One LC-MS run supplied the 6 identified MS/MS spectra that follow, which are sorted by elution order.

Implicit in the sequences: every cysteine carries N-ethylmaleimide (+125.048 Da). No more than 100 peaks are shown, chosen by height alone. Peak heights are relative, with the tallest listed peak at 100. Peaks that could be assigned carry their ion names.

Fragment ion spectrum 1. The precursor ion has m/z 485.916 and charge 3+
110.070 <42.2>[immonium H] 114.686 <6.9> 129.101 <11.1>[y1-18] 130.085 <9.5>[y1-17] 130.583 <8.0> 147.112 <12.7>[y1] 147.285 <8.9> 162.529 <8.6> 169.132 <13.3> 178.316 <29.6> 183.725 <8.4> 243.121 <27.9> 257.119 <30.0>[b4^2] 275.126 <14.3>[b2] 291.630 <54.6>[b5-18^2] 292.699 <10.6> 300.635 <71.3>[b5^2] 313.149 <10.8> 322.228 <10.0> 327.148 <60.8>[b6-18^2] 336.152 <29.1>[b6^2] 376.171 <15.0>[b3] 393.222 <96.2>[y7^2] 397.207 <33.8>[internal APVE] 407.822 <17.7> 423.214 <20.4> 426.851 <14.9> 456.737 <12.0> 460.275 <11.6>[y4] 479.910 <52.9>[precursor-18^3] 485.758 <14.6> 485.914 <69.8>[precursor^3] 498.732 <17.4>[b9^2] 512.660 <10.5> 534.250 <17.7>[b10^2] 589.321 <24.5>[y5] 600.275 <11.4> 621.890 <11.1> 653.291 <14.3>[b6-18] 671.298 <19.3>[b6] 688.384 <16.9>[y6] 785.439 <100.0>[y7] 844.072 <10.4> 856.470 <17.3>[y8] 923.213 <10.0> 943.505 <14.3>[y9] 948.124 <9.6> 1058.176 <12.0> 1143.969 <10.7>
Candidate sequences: {"HHTHSAPVEAIEK": 0.99}
Intensity explained: 74%

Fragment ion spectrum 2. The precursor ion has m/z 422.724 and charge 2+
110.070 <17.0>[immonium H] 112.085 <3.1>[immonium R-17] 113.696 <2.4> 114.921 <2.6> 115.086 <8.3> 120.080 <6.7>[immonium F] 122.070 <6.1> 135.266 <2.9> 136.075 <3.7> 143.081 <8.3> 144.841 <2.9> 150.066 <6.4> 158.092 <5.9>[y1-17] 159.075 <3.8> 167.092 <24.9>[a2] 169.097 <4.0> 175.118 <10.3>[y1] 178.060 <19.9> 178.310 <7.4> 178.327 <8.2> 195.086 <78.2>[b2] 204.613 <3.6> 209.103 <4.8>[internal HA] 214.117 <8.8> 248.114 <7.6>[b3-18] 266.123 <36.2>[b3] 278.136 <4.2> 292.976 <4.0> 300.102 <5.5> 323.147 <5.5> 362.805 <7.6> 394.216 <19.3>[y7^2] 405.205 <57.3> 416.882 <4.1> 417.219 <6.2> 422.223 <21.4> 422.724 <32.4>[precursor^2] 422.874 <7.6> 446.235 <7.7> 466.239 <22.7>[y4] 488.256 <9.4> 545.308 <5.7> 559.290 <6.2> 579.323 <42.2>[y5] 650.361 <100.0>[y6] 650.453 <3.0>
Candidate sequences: {"GHALGSFR": 0.99}
Intensity explained: 62%

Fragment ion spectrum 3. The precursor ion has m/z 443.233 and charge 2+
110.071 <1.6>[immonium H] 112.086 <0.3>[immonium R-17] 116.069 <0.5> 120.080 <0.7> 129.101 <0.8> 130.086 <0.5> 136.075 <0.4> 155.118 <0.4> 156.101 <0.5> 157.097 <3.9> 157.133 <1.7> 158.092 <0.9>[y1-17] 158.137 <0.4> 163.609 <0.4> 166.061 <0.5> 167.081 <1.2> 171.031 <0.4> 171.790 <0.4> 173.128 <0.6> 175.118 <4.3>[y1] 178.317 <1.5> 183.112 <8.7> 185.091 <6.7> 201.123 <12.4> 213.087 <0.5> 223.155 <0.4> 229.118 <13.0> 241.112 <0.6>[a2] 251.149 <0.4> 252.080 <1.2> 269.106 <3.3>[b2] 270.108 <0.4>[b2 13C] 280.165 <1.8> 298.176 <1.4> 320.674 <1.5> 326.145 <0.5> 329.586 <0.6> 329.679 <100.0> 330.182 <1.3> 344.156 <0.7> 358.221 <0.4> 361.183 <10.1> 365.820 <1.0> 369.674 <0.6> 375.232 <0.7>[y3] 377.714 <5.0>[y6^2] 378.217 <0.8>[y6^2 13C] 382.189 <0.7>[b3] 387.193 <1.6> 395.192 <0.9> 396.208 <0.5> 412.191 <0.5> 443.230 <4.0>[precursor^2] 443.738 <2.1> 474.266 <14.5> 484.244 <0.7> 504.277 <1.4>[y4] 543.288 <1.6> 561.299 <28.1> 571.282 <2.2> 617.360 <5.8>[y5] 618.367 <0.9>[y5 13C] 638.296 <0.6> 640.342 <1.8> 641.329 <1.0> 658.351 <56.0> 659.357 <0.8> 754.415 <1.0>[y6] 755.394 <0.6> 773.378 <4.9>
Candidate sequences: {"MHLESLR": 0.90}
Intensity explained: 10%

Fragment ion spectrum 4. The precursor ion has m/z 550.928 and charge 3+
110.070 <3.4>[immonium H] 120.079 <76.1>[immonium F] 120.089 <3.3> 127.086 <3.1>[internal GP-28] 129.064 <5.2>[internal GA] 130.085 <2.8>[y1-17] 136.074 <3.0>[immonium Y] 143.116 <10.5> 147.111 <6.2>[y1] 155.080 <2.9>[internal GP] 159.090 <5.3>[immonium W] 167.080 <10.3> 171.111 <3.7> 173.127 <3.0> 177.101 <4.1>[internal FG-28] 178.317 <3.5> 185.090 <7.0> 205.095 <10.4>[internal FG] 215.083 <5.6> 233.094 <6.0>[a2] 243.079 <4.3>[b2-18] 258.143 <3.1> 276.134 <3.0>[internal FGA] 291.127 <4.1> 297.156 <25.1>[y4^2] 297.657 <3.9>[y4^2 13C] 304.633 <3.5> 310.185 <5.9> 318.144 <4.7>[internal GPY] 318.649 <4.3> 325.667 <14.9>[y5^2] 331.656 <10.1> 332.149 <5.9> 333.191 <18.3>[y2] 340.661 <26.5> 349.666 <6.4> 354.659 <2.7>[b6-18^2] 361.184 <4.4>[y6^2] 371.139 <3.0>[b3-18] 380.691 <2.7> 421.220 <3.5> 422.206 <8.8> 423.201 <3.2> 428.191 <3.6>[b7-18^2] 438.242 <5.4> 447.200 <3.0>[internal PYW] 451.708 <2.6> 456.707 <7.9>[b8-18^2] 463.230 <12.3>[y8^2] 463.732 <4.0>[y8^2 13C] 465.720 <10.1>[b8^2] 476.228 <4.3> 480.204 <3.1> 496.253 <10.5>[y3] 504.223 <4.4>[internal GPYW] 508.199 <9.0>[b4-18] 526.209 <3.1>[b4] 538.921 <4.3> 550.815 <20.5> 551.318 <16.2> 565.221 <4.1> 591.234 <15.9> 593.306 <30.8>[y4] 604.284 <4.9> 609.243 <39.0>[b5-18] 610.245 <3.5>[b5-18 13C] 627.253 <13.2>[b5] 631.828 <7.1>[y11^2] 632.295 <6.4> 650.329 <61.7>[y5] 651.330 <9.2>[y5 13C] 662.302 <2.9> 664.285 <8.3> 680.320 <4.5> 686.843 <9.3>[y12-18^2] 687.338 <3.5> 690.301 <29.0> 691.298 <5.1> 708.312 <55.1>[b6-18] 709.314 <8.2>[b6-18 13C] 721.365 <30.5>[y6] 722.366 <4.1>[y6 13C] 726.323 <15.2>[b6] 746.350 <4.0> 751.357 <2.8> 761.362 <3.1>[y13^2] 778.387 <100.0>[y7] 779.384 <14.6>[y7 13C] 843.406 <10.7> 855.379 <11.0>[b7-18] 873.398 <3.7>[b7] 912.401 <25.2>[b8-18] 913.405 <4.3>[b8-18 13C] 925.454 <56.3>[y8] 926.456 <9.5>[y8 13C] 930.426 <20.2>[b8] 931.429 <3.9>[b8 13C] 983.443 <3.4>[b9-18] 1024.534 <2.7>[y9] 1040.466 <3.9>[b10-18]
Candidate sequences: {"EMQHTVFGAGPYWK": 0.99}
Intensity explained: 74%

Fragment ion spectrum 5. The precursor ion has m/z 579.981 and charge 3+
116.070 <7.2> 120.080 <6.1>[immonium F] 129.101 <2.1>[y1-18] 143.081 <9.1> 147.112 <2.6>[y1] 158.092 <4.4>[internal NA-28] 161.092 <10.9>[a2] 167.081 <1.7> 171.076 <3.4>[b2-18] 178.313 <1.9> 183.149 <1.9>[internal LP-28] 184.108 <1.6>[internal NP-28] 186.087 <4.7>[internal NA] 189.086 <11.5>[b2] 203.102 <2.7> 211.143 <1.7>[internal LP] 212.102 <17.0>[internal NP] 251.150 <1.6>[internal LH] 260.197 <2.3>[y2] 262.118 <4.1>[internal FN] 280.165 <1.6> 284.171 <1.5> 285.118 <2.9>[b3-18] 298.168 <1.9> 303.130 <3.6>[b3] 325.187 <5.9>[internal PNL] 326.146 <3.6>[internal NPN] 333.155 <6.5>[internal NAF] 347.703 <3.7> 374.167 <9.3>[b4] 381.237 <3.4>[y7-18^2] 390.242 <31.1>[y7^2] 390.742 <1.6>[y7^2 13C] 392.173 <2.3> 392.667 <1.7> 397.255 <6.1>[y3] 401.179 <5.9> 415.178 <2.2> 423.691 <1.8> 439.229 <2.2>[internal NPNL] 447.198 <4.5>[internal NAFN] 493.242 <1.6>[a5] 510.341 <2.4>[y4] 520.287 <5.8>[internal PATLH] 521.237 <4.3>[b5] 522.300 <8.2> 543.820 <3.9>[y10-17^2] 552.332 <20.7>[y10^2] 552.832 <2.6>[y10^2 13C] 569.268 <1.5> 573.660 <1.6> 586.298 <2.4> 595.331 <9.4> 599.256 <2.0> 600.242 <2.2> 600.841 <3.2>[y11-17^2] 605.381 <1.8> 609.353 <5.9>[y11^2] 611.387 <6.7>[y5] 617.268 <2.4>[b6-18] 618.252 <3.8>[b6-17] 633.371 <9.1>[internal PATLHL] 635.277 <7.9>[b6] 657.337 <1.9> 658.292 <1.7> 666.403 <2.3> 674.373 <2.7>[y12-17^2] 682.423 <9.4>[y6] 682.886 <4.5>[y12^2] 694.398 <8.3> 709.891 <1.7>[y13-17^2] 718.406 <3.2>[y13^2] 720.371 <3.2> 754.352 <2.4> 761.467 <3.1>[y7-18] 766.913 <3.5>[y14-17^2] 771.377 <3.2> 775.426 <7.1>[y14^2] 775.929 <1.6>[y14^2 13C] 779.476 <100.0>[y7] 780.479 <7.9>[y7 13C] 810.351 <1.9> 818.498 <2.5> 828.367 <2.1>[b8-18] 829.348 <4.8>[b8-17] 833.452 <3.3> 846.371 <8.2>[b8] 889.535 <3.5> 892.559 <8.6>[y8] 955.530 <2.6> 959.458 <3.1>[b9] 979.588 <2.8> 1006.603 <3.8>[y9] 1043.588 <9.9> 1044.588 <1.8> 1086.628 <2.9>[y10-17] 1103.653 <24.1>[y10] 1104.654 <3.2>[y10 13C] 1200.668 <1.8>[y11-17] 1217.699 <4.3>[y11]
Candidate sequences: {"STNAFNPNLPATLHLK": 0.99}
Intensity explained: 78%
Probable second peptide in the scan: GRPGNLVPLLAQM[+15.9949]AVGK, charge 3, m/z 579.67; its peaks: b6 595.331, b7 694.398, y7 720.371, y8 833.452, y10 1043.588

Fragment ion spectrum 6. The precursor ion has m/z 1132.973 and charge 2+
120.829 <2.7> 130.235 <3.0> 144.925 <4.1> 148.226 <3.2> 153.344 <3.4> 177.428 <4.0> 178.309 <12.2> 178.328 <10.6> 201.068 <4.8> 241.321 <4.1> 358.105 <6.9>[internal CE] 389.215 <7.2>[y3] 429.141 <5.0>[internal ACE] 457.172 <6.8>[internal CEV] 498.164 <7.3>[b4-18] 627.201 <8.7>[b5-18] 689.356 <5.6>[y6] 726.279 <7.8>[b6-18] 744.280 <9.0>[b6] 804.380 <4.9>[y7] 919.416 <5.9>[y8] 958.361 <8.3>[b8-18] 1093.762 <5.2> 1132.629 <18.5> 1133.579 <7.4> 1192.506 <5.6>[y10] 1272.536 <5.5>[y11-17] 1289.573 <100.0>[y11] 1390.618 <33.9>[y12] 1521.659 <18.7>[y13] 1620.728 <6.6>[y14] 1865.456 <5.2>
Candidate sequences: {"ESACEVMTPSWDDNSVNQK": 0.99}
Intensity explained: 74%

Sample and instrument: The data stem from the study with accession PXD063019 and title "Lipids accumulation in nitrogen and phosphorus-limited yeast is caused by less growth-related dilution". The study's record names Yarrowia lipolytica and Rhodotorula toruloides. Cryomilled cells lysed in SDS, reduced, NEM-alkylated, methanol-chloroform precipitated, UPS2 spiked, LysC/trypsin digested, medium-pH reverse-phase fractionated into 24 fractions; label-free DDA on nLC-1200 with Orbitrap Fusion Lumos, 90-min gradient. Conditions of this sample: strain: IFO0880; material: cells; method: label-free data-dependent acquisition, Orbitrap Fusion Lumos. Digestion protease: trypsin. Fragmentation technique: HCD.